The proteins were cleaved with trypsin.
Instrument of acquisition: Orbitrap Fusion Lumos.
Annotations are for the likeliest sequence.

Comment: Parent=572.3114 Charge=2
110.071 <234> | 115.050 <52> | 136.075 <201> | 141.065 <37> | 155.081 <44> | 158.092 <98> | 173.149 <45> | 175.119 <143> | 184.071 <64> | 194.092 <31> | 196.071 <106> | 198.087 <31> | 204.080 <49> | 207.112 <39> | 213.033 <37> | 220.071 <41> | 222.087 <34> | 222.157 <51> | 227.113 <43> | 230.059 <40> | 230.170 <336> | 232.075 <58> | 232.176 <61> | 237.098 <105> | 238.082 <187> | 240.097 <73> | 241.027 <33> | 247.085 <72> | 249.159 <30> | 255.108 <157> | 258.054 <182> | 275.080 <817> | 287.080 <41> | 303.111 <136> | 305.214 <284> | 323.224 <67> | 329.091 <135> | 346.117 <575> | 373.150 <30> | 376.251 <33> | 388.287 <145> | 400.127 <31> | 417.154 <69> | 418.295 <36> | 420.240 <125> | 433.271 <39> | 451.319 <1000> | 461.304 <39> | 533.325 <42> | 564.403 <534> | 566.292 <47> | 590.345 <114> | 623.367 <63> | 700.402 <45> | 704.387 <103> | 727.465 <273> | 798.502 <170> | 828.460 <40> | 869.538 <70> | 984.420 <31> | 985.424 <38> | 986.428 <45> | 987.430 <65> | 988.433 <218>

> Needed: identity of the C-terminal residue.
K = lysine.

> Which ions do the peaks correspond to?
| m/z | ion |
|---|---|
| 136.075 | imm(Y) |
| 204.080 | int. C[Carbamidomethyl]A-CO |
| 232.075 | int. C[Carbamidomethyl]A |
| 247.085 | a2 |
| 258.054 | b2-NH3 |
| 275.080 | b2 |
| 303.111 | int. C[Carbamidomethyl]AA |
| 305.214 | intact tag |
| 329.091 | b3-NH3 |
| 346.117 | b3 |
| 400.127 | b4-NH3 |
| 417.154 | b4 |
| 451.319 | y1 |
| 564.403 | y2 |
| 727.465 | y3 |
| 798.502 | y4 |
| 869.538 | y5 |

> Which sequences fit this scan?
NC[Carbamidomethyl]AAYLK[TMTpro] (0.98)

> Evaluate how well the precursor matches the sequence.
We calculate m/z 572.3112, so the error is +0.3 ppm.

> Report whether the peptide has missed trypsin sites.
Missed cleavages: none.